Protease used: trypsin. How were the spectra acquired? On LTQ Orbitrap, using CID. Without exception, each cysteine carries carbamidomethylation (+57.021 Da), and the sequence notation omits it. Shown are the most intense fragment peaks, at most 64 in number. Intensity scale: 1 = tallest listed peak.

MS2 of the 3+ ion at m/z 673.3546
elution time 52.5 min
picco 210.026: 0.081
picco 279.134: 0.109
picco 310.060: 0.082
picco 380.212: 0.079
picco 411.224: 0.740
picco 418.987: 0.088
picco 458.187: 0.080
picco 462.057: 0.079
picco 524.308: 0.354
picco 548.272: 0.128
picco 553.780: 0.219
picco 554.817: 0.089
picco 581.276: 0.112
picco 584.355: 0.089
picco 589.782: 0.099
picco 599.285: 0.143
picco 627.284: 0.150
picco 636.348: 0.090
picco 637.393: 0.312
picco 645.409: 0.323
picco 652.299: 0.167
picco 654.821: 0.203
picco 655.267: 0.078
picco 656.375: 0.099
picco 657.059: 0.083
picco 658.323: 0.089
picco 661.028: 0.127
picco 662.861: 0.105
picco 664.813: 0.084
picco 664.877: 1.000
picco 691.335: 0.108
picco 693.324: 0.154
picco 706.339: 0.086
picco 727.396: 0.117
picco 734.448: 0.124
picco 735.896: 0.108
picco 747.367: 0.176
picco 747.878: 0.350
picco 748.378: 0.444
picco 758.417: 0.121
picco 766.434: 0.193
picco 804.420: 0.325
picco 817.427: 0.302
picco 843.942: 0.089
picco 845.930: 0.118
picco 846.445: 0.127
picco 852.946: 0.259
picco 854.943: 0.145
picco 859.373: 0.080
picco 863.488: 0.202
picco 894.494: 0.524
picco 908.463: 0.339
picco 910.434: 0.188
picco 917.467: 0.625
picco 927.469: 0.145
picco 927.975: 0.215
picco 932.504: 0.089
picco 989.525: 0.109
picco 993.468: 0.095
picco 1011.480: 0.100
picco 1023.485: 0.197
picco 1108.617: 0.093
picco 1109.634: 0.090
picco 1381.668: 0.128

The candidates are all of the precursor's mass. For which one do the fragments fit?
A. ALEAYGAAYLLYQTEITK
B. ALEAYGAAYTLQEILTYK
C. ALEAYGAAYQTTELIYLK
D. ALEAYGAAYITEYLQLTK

Final answer: B, ALEAYGAAYTLQEILTYK.

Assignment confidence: 0.99
Labelled peaks:
- y3, 411.224
- y16(2+), 917.467
- y7, 894.494
- y4, 524.308
- y16-H2O(2+), 908.463
- y5, 637.393
- y14(2+), 817.427
- y15(2+), 852.946
- y6, 766.434
- b9, 910.434
- b8, 747.367
- b13, 1381.668
- b5, 548.272
- y13(2+), 735.896
- y11-H2O(2+), 662.861
- b10, 1011.480
- b10-H2O, 993.468
- y9, 1108.617
- y10(2+), 636.348
- y9(2+), 554.817
- y15-H2O(2+), 843.942
- b7-H2O, 658.323